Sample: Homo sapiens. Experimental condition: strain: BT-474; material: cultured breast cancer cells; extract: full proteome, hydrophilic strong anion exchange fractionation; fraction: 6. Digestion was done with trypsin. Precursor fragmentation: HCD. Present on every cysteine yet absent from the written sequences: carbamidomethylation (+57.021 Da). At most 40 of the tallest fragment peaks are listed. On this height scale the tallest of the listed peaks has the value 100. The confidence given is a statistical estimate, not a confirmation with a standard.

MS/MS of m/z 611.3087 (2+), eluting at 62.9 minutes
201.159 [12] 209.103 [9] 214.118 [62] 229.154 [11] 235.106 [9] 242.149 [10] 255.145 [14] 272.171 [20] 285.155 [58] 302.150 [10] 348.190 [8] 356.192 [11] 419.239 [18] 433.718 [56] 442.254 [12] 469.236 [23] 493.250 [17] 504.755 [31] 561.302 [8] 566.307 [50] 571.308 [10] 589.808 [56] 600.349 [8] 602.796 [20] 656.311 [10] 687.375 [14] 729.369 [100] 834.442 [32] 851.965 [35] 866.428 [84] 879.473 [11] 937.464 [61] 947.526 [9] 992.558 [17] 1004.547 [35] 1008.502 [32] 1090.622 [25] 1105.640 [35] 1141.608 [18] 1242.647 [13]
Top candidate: [Carbamyl]-GLAAHYFFPR
Confidence in the match: 99%
Modifications: carbamylation on the N-terminus | Share of listed intensity explained: 64% | Source protein: AP-3 complex subunit beta-1 (AP3B1, O00203) | Protein's organism: Homo sapiens | Neutral mass: 1220.603 Da | Order taken from the database: P9-R10
Ion assignments:
272.171	y2
419.239	y3
566.307	y4
729.369	y5
866.428	y6
433.718	y6^2+
937.464	y7
469.236	y7^2+
1008.502	y8
504.755	y8^2+
561.302	y9^2+
214.118	b2
285.155	b3
356.192	b4
493.250	b5
656.311	b6
255.145	y2-17
602.796	parent-17^2+
209.103	internal AH